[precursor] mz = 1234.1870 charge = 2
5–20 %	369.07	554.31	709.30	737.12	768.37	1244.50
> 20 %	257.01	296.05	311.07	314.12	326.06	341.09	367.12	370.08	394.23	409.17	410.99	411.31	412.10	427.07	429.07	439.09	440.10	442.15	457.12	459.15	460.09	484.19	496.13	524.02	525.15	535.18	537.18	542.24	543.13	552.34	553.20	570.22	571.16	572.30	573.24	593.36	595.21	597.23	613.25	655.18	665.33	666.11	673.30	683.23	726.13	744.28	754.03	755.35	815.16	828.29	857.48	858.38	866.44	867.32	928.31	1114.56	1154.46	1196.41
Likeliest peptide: AGQSLLIIAEDIEGEALATLVVNK
Confidence in the match: 99%
Mods: none
Calculated monoisotopic mass: 2466.3581 Da
Bond coverage: 11 of 23
Protein: Chaperonin GroEL 1 (groEL1, Q119S1)
Position in protein: 241-264
Species: Trichodesmium erythraeum
Precursor neutral mass: 2466.359 Da
Order not shown by the fragments: A1-Q3, S4-L5, I8-A9, E10-E13, G14-A16, V21-K24
Fragment ions:
ion	m/z
b6	570.22
b7	683.23
y7	744.28
y5	572.30
y6	673.30
b5	457.12
b6-NH3	553.20
y4	459.15
b6 isotope	571.16
b4-H2O	326.06
a6	542.24
b9	867.32
b5-H2O	439.09
y11	1114.56
a5	429.07
y8	857.48
b3	257.01
b6-H2O	552.34
b7-H2O	665.33
a8	768.37
b6-NH3 isotope	554.31

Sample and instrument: Sample: Trichodesmium erythraeum IMS101. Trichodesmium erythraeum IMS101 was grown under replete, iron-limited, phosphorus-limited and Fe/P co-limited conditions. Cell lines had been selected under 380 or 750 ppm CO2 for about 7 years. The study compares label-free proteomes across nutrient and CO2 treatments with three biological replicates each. Sample conditions: strain: IMS101. Protease: trypsin. Instrument: Orbitrap Fusion. The fragment scans are low resolution (about ±0.5 m/z).